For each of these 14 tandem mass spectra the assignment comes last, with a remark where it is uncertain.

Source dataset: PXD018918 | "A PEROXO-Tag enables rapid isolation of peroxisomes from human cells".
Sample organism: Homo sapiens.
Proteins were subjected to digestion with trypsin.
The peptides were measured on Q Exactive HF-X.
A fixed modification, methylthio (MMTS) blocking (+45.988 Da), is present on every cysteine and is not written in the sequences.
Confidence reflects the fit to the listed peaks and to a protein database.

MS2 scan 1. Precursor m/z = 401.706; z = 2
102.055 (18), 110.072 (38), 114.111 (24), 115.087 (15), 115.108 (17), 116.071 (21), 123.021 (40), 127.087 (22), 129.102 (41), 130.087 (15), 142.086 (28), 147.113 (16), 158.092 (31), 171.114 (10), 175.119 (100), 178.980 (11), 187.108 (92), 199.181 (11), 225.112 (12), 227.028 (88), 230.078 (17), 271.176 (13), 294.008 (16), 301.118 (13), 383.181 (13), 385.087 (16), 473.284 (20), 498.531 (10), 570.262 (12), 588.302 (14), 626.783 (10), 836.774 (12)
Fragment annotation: none
Candidate: no confident match

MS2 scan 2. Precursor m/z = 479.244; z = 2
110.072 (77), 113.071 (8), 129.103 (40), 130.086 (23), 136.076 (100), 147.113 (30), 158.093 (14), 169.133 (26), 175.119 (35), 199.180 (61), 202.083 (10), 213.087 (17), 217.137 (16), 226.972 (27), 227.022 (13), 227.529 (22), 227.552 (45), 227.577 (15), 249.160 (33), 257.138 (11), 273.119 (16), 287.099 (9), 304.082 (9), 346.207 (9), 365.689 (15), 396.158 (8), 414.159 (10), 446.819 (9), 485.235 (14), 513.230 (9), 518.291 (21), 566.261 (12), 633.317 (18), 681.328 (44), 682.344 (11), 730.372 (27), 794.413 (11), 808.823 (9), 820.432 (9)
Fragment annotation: none
Candidate: no confident match

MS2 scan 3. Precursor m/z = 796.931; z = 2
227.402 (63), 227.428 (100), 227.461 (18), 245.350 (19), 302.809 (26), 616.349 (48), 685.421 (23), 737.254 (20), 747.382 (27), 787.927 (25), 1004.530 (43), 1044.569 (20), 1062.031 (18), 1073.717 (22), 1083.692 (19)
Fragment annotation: y5 (616.35), y6 (747.38), y9 (1004.53), parent-H2O(2+) (787.93)
Candidate: ILTNFTGVMPPQFK
Confidence in the match: low
Other contenders: none

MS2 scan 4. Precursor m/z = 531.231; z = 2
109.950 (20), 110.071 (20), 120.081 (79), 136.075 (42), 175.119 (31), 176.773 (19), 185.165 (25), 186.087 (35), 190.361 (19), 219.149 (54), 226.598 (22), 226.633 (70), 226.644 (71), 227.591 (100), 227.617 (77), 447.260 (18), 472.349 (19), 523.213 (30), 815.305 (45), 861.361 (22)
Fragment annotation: y1 (175.12), y5 (523.21), y7 (815.31), a2 (219.15), imm. F (120.08), imm. Y (136.08)
Candidate: FVYEACGAR
Confidence in the match: moderate
Other contenders: none

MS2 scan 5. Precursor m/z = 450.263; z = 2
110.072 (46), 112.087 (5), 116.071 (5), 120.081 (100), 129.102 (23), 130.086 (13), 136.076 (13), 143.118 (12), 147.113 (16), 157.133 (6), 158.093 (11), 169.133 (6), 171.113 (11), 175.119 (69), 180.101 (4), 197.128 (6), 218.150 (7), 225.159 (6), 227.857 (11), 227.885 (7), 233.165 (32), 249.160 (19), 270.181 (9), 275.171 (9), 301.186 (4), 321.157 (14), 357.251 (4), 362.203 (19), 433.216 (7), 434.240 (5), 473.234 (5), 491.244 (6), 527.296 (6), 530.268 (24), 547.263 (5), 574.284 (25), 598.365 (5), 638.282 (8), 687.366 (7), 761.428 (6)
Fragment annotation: none
Candidate: unassigned

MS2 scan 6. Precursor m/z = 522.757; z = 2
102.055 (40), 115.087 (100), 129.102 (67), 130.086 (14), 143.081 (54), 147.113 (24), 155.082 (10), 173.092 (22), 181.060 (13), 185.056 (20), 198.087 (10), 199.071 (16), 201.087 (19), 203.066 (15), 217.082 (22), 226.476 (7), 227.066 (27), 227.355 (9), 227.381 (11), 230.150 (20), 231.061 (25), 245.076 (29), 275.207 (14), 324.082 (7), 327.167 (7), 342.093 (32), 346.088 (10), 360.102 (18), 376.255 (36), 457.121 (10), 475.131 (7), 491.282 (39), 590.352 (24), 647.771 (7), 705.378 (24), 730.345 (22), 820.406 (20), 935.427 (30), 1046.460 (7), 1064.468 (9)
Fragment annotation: none
Candidate: none found

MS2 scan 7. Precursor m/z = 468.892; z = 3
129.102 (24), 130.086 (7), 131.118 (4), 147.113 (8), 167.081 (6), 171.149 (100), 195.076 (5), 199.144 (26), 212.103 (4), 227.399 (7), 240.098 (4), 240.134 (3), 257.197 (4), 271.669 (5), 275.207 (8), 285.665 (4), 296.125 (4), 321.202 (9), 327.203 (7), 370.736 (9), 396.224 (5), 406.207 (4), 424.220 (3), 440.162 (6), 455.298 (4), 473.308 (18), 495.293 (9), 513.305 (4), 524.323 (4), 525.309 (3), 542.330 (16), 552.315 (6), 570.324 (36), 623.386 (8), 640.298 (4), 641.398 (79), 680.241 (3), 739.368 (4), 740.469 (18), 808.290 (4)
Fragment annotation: none
Candidate: no confident match

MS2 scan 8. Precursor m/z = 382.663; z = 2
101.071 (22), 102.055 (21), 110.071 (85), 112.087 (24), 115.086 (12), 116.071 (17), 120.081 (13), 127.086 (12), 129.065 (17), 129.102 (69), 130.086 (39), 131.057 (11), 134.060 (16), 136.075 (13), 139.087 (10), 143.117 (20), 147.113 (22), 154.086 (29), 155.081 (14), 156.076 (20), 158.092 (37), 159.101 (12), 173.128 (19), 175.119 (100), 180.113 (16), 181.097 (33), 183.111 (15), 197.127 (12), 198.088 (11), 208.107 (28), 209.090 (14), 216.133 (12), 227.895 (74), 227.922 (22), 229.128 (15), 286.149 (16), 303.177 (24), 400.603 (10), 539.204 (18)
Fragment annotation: none
Candidate: no peptide assigned

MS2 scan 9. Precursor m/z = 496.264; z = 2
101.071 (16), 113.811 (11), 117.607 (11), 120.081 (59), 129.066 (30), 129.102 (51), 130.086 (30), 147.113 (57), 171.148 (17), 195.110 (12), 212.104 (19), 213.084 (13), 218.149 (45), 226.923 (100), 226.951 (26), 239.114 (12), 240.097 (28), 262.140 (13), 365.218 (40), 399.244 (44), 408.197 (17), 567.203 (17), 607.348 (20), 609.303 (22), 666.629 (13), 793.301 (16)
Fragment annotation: y1 (147.11), y2 (218.15), y3 (365.22), y5 (607.35), y1-H2O (129.10), y1-NH3 (130.09), b2-H2O (239.11), b2-NH3 (240.10), b5-H2O (609.30), a1 (101.07), imm. F (120.08)
Candidate: QQQELFAK
Confidence in the match: high
Other contenders: none
From protein: Protein Dr1 (DR1, Q01658)

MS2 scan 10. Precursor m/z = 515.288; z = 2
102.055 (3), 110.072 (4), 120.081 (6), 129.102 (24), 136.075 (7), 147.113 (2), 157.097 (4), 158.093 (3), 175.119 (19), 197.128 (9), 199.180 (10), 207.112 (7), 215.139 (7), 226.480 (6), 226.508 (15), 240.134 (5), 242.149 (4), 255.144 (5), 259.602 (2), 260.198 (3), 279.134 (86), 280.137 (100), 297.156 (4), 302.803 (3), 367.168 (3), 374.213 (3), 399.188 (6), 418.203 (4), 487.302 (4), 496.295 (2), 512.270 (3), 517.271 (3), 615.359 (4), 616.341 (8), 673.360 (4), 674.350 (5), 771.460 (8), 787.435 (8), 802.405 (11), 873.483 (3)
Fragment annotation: y1 (175.12), y4 (418.20), y5 (517.27), y6 (616.34), y9 (873.48), b2 (157.10), y1-NH3 (158.09), b4-H2O (297.16), a2 (129.10)
Candidate: GVSAVVVGADR
Confidence in the match: high
Other contenders: none

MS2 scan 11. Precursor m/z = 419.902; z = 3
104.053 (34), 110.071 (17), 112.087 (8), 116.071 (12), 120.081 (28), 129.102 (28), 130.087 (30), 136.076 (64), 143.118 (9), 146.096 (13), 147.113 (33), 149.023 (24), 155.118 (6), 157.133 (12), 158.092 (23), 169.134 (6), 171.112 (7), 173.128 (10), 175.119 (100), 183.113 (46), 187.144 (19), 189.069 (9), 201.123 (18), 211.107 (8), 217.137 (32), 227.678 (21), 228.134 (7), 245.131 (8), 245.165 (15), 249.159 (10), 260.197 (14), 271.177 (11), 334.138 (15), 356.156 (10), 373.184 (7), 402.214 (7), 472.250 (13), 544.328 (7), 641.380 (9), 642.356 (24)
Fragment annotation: none
Candidate: unassigned

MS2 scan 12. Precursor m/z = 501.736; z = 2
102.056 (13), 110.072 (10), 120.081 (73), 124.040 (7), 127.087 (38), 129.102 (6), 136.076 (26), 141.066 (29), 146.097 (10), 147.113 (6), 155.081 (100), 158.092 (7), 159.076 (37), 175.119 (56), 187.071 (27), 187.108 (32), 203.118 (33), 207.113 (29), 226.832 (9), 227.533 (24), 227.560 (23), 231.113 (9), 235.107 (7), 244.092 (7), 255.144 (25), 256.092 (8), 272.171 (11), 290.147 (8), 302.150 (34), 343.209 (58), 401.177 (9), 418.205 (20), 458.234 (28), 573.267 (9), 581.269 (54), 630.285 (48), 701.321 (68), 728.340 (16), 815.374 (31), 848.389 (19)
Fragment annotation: none
Candidate: no reliable match

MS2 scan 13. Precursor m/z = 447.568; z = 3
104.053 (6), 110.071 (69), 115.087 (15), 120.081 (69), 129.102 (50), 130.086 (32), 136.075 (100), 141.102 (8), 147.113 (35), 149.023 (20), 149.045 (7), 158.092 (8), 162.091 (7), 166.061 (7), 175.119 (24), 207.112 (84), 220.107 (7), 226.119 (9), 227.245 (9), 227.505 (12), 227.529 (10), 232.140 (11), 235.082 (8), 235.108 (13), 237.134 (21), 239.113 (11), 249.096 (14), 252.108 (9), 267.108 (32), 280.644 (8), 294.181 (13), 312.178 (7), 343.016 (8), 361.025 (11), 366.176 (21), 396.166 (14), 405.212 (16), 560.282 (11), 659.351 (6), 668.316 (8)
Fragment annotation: none
Candidate: not identified

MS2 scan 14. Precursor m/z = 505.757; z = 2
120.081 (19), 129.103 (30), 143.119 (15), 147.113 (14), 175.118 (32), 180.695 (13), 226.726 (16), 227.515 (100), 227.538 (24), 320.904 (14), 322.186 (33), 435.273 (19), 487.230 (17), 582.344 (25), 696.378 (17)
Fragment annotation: y1 (175.12), y2 (322.19), y3 (435.27), y4 (582.34), y5 (696.38), imm. F (120.08)
Candidate: EGQNFIFR
Confidence in the match: high
Other contenders: none
From protein: E3 ubiquitin-protein ligase HECTD1 (HECTD1, Q9ULT8)